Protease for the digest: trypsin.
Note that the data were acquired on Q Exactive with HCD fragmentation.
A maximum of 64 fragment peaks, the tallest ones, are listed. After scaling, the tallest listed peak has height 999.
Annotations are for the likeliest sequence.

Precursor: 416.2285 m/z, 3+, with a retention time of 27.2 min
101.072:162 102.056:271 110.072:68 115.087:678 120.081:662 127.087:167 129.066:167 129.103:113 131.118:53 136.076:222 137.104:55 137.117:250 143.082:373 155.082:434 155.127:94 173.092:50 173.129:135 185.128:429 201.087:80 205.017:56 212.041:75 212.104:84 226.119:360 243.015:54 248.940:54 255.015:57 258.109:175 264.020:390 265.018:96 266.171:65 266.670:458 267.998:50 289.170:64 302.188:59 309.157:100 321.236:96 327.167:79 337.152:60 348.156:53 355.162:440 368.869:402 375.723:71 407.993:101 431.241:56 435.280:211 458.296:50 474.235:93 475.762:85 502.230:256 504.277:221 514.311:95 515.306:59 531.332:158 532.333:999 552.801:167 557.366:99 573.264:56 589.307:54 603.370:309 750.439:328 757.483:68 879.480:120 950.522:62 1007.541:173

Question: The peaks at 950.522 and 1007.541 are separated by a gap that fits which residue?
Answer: A residue mass of 57.021, that of glycine (G), matches the observed gap of 57.019.

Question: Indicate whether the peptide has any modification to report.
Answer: Yes, it carries a heavy SILAC label on K11 and a heavy SILAC label on R12.

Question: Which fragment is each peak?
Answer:
185.128: y1
321.236: y2
435.280: y3
532.333: y4
266.670: y4++
603.370: y5
302.188: y5++
750.439: y6
375.723: y6++
879.480: y7
950.522: y8
475.762: y8++
1007.541: y9
504.277: y9++
552.801: y10++
368.869: y10+++
143.082: b2
515.306: y4-NH3
431.241: y7-H2O++
115.087: a2
101.072: internal-GA-CO
127.087: internal-PG-CO
129.066: internal-GA
155.082: internal-PG
173.092: internal-AE-CO
201.087: internal-AE
212.104: internal-PN
226.119: internal-APG
258.109: internal-GAE
348.156: internal-AEF
355.162: internal-PGAE
502.230: internal-PGAEF
573.264: internal-PGAEFA
102.056: E immonium
120.081: F immonium

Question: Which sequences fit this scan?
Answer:
1. AAPGAEFAPNK(+8)R(+10): very high